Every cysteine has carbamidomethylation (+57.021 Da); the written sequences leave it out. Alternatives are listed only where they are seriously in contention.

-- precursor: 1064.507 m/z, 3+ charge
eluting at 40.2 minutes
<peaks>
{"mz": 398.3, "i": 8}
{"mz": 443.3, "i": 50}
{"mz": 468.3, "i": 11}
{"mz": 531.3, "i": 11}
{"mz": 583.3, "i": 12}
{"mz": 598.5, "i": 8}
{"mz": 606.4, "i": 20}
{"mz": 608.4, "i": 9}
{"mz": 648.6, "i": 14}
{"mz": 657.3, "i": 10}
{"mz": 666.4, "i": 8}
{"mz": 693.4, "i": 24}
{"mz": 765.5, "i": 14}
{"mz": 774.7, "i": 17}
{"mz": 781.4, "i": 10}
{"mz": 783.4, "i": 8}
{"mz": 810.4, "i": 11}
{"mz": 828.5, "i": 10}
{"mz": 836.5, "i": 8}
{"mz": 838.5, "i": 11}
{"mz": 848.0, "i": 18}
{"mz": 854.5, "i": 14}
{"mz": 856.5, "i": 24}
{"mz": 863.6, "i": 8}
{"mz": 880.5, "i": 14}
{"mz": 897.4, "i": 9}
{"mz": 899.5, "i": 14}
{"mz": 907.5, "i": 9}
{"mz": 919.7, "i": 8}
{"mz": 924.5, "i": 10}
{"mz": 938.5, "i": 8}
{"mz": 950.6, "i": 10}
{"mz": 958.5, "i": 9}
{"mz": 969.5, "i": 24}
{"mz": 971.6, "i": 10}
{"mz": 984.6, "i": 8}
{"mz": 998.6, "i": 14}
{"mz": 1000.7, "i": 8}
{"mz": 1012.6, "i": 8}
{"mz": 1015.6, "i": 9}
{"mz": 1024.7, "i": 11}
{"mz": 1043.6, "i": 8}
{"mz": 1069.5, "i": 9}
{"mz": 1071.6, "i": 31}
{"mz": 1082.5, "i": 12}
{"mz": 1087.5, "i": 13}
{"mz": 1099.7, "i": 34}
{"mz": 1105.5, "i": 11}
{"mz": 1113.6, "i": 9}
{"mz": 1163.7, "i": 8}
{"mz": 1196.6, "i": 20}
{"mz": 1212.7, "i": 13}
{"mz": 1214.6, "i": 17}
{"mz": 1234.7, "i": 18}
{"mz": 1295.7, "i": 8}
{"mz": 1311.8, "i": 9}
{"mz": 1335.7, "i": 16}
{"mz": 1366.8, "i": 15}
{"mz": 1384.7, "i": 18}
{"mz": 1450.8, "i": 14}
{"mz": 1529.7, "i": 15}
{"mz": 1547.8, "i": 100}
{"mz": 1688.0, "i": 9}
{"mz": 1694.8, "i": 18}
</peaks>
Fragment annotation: 398.3 b(5)-H2O+ | 443.3 y(5)+ | 531.3 b(6)+ | 606.4 y(6)+ | 693.4 y(7)+ | 810.4 b(9)-H2O+ | 828.5 b(9)+ | 838.5 y(8)-H2O+ | 848.0 y(15)++ | 856.5 y(8)+ | 899.5 b(10)+ | 998.6 b(11)+ | 1071.6 y(10)+ | 1113.6 b(12)+ | 1196.6 b(13)-H2O+ | 1214.6 b(13)+ | 1234.7 y(11)+ | 1295.7 b(14)-H2O+ | 1335.7 y(12)+ | 1384.7 b(15)+ | 1450.8 y(13)+ | 1529.7 y(14)-H2O+ | 1547.8 y(14)+ | 1694.8 y(15)+
Plausible peptides:
1) GGSTIDPAEAVDTVALFPDTYTNYSYPAAGK | almost certain, 99%
PTMs: none
Calculated monoisotopic mass: 3190.4983 Da
Explained intensity: 53%
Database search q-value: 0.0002
Observed mass: 3190.499 Da

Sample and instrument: Sample details: run type: fraction series; organism: Candidatus Nanohaloarchaeum antarcticus with Halorubrum lacusprofundi (enrichment co-culture); material: cells (whole cell protein extract); extract: SDS-PAGE gel slice, in-gel trypsin digest; fraction: gel slice 52-95 kDa. For digestion, trypsin was used. Acquisition was done on Orbitrap Fusion Lumos. Fragment tolerance: 0.5 m/z.